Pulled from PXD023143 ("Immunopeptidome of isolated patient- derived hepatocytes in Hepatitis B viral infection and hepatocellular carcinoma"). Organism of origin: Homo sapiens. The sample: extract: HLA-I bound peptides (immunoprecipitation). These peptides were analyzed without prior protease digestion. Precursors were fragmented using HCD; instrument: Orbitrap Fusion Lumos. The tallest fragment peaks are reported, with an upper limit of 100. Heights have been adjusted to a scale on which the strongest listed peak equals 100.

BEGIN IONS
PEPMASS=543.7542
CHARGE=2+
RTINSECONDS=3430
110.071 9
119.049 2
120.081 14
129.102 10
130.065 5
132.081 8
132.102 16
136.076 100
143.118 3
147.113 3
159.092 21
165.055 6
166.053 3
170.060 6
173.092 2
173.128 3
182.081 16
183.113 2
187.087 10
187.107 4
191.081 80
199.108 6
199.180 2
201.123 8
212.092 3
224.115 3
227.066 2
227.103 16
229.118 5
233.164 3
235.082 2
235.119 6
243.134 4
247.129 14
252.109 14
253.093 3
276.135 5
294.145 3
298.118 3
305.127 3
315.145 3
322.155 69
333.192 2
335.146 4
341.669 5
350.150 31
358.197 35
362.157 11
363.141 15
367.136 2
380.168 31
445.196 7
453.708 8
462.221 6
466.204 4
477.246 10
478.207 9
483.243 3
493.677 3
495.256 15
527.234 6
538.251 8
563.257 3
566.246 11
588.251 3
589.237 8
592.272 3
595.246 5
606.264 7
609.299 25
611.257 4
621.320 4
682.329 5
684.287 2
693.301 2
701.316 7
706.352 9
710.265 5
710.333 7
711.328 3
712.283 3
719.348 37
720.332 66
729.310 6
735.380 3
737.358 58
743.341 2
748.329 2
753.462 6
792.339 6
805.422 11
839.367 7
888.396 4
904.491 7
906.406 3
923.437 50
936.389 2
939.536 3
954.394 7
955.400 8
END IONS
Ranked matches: {"YWQNHPEL": "99%"}
Modified residues: none | Formula: C51H67N13O14 | Calculated mass: 1085.4930 Da | Mass error: +0.7 ppm | Share of listed intensity explained: 62% | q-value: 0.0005 | Species: Homo sapiens | Precursor neutral mass: 1085.494 Da
Matched peaks: imm Y (136.076); a_2 (322.155); y_6-17 (720.332); y_6 (737.358); y_7 (923.437); y_6-18 (719.348); y_3 (358.197); b_2 (350.150); internal QNH (380.168); y_5 (609.299); imm W (159.092); y_1 (132.102); internal PE (227.103); y_4 (495.256); internal NH (252.109); internal WQNH (566.246); y_4-18 (477.246); b_3 (478.207); imm H (110.071); b_7 (955.400); y_7-17^2 (453.708); a_5 (701.316); internal HP (235.119); b_5 (729.310); y_7^2 (462.221); internal PE-28 (199.108); y_2-18 (243.134); internal WQ (315.145); y_5-17 (592.272); y_7-17 (906.406); b_5-17 (712.283); internal NH-28 (224.115)